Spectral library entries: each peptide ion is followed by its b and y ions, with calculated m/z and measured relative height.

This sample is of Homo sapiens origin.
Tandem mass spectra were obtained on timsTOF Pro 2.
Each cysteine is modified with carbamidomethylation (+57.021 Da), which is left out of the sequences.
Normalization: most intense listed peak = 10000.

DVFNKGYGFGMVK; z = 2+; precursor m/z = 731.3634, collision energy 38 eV
[377.2217, 4641][y3] [434.2432, 4641][y4] [476.2140, 10000][b4] [638.3331, 6733][y6]
[661.3304, 3398][b6] [801.3964, 3464][y7] [824.3937, 4902][b7] [858.4178, 5620][y8]
[881.4152, 3921][b8] [986.5128, 3594][y9] [1028.4836, 2549][b9] [1085.5051, 2091][b10]
[1100.5558, 2876][y10] [1216.5455, 1896][b11] [1247.6241, 3987][y11] [1315.6140, 4053][b12]
[1346.6925, 2354][y12]

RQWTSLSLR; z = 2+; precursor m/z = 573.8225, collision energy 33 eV
[375.2350, 7793][y3] [575.3511, 5845][y5] [659.3260, 9741][b5] [676.3988, 10000][y6]
[772.4100, 7144][b6] [859.4421, 2467][b7] [862.4781, 5454][y7] [972.5261, 6753][b8]
[990.5367, 7012][y8]

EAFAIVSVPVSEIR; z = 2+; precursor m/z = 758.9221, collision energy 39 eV
[288.2030, 4331][y2] [348.1554, 6533][b3] [419.1925, 4172][b4] [504.2776, 4172][y4]
[532.2766, 5039][b5] [603.3461, 2047][y5] [631.3450, 5117][b6] [700.3988, 4724][y6]
[718.3770, 5195][b7] [799.4672, 5117][y7] [886.4993, 10000][y8] [985.5677, 6851][y9]
[1098.6517, 3308][y10] [1169.6888, 3308][y11]

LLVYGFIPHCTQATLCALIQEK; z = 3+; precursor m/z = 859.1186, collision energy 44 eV
[227.1754, 10000][b2] [326.2438, 5615][b3] [404.2140, 4561][y3] [489.3072, 7280][b4]
[517.2980, 5000][y4] [546.3286, 3333][b5] [630.3821, 7017][y5] [693.3970, 2544][b6]
[701.4192, 3948][y6] [806.4811, 4385][b7] [857.9529, 7280][b15^2+] [861.4499, 3772][y7]
[885.4373, 5264][y15^2+] [941.9793, 7104][y16^2+] [974.5339, 4912][y8] [1044.0243, 9824][y18^2+]
[1075.5817, 4912][y9] [1125.5559, 6929][y19^2+] [1146.6188, 5527][y10] [1175.0901, 6143][y20^2+]
[1231.6322, 1842][y21^2+] [1375.7250, 2456][y12] [1500.7668, 1842][b13] [1535.7556, 789][y13]

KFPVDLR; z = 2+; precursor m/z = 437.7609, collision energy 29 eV
[276.1707, 3176][b2] [288.2030, 4006][y2] [403.2299, 4187][y3] [502.2984, 3213][y4]
[599.3511, 10000][y5] [746.4196, 2744][y6]

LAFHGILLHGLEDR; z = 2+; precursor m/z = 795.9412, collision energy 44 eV
[290.1459, 3984][y2] [419.1885, 4285][y3] [469.2558, 10000][b4] [526.2772, 6689][b5]
[532.2725, 6768][y4] [589.2940, 4060][y5] [639.3613, 4587][b6] [726.3529, 4436][y6]
[752.4454, 5791][b7] [839.4370, 3157][y7] [865.5294, 3835][b8] [952.5211, 8271][y8]
[1002.5884, 2932][b9] [1065.6051, 3308][y9] [1122.6266, 9927][y10] [1259.6855, 3384][y11]
[1406.7539, 4136][y12] [1416.7634, 3608][b13]

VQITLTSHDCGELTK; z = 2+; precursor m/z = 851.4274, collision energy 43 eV
[147.1128, 891][y1] [442.2660, 9702][b4] [490.2871, 7129][y4] [555.3501, 5742][b5]
[656.3978, 10000][b6] [707.3392, 4258][y6] [822.3662, 2573][y7] [959.4251, 8418][y8]
[995.5156, 3367][b9] [1046.4572, 4258][y9] [1147.5048, 7822][y10] [1260.5889, 3862][y11]
[1361.6366, 6138][y12]

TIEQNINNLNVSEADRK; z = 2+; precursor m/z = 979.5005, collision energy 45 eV
[344.1816, 4614][b3] [472.2402, 7363][b4] [586.2831, 10000][b5] [699.3672, 3186][b6]
[705.3526, 6484][y6] [804.4210, 5386][y7] [1040.5371, 7803][b9] [1372.7179, 3625][y12]

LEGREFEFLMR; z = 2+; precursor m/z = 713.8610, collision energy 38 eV
[419.2435, 10000][y3] [566.3119, 6733][y4] [695.3545, 4185][y5] [732.3675, 4897][b6]
[842.4229, 1938][y6] [861.4101, 5410][b7] [971.4655, 2142][y7] [1008.4785, 5713][b8]
[1121.5626, 4387][b9]

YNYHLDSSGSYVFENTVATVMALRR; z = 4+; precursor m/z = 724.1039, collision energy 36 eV
[508.8053, 8257][y9^2+] [616.3506, 10000][y11^2+] [646.3817, 6860][y5] [680.8719, 7324][y12^2+]
[691.3198, 5464][b5] [754.4061, 9067][y13^2+] [803.9403, 9766][y14^2+] [885.4720, 9302][y15^2+]
[893.3788, 5000][b7] [980.4108, 6279][b8] [1124.4644, 5815][b10] [1124.5133, 4883][b20^2+]
[1287.5277, 3022][b11]

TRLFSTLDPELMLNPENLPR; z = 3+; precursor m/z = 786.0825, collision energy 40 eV
[363.2007, 9189][y6^2+] [580.8010, 10000][b10^2+] [725.3940, 8110][y6] [839.4370, 4504][y7]
[934.4993, 4324][b8] [952.5211, 4775][y8] [1043.0378, 7119][b18^2+] [1083.5615, 901][y9]
[1160.5946, 5317][b10] [1273.6787, 6216][b11] [1404.7191, 5767][b12]